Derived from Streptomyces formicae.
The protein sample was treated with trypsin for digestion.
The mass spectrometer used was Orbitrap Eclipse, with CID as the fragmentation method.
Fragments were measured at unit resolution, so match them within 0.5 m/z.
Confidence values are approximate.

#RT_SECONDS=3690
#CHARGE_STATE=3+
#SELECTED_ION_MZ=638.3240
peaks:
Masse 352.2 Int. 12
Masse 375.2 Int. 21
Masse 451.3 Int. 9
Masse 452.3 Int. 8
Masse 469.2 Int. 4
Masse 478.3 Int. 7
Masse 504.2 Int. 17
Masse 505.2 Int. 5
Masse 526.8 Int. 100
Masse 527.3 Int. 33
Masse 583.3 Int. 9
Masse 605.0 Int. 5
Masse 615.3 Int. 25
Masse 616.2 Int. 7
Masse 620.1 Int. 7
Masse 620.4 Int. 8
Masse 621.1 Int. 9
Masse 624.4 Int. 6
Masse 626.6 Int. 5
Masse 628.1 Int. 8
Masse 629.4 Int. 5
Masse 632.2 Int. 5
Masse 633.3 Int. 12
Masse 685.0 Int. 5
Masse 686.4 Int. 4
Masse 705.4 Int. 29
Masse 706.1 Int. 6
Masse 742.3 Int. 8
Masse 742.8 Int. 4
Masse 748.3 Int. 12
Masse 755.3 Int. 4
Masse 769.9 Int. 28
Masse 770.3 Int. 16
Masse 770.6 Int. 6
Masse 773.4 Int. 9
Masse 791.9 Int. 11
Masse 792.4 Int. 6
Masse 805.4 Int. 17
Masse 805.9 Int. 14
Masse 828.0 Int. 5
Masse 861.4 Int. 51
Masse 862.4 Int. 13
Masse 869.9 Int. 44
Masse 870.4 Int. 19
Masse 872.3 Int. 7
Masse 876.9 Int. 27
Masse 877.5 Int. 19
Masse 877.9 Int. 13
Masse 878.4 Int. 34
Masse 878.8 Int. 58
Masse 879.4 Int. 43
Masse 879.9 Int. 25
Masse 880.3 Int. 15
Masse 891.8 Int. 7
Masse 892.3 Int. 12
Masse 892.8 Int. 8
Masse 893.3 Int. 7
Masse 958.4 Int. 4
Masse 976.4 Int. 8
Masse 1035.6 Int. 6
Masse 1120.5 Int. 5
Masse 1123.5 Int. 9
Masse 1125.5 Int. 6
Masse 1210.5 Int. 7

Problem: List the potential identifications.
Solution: [+304.2071]-RLESFDLDEEAER
Est. probability: 0.99

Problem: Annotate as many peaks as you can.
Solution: {"352.2": "b3²⁺", "375.2": "y3", "504.2": "y4", "505.2": "y4 M+1", "526.8": "b6²⁺", "583.3": "b7²⁺", "615.3": "y5-H2O", "633.3": "y5", "686.4": "b3-NH3", "705.4": "b9²⁺", "748.3": "y6", "769.9": "b10²⁺", "773.4": "b4-NH3", "805.4": "b11²⁺", "861.4": "y7", "862.4": "y7 M+1", "869.9": "b12²⁺", "958.4": "y8-H2O", "976.4": "y8", "1123.5": "y9", "1210.5": "y10"}